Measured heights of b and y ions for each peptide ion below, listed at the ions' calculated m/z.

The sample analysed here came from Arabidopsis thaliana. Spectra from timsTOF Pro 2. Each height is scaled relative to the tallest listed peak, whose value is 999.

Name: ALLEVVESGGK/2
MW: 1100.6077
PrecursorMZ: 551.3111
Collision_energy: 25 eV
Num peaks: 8
298.21 465 b3
348.19 709 y4
477.23 999 y5
526.32 900 b5
576.30 915 y6
675.37 534 y7
804.41 976 y8
917.49 145 y9

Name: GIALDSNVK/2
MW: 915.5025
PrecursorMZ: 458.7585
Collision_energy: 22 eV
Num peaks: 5
360.22 282 y3
447.26 295 y4
562.28 386 y5
675.37 553 y6
746.40 999 y7

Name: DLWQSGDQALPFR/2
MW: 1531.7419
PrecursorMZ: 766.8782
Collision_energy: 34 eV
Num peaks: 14
415.20 734 b3
419.24 839 y3
532.32 342 y4
543.26 436 b4
603.36 999 y5
630.29 337 b5
731.42 690 y6
846.45 381 y7
903.47 789 y8
990.50 662 y9
1001.43 375 b9
1114.52 530 b10
1118.56 309 y10
1304.64 144 y11

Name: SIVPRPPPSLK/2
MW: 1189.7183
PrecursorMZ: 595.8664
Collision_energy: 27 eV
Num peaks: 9
541.33 615 y5
553.35 999 b5
638.39 922 y6
650.40 394 b6
844.50 682 b8
891.54 874 y8
931.54 663 b9
990.61 874 y9
1044.62 490 b10

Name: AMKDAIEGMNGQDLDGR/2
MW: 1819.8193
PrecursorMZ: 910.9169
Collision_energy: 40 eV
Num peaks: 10
446.21 999 b4
460.25 311 y4
517.24 744 b5
630.33 820 b6
759.37 923 b7
760.36 867 y7
874.40 349 y8
947.43 707 b9
1062.46 895 y10
1191.51 490 y11

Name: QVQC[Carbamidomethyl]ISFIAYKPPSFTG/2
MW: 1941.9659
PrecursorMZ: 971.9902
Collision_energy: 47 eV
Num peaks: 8
356.19 999 b3
605.29 957 y6
733.39 254 y7
896.45 660 y8
967.49 635 y9
1080.57 754 y10
1227.64 728 y11
1314.67 279 y12

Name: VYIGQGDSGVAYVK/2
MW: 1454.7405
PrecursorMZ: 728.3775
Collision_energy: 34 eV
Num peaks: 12
263.14 761 b2
376.22 843 b3
480.28 229 y4
561.30 999 b5
579.35 303 y5
636.37 941 y6
723.40 532 y7
895.45 753 y9
1023.51 614 y10
1047.51 745 b11
1080.53 549 y11
1193.62 753 y12

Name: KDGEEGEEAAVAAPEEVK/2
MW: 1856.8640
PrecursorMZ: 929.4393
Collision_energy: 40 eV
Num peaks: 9
430.19 514 b4
559.24 602 b5
601.32 432 y5
672.36 608 y6
743.39 567 y7
745.30 666 b7
913.50 321 y9
1113.58 491 y11
1299.64 999 y13

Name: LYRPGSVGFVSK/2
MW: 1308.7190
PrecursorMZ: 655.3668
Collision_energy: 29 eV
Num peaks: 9
234.14 906 y2
433.26 999 b3
674.36 407 b6
773.43 527 b7
830.45 435 b8
877.48 703 y9
977.52 777 b9
1076.59 814 b10
1163.62 694 b11

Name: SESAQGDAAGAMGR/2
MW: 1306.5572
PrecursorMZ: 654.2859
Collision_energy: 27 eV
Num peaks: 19
232.14 403 y2
304.11 99 b3
363.18 656 y3
375.15 416 b4
434.22 501 y4
491.24 326 y5
503.21 467 b5
560.23 360 b6
562.28 472 y6
633.31 287 y7
675.26 270 b7
746.30 253 b8
748.34 561 y8
805.36 999 y9
817.33 446 b9
874.35 193 b10
933.42 373 y10
1004.46 249 y11
1091.49 240 y12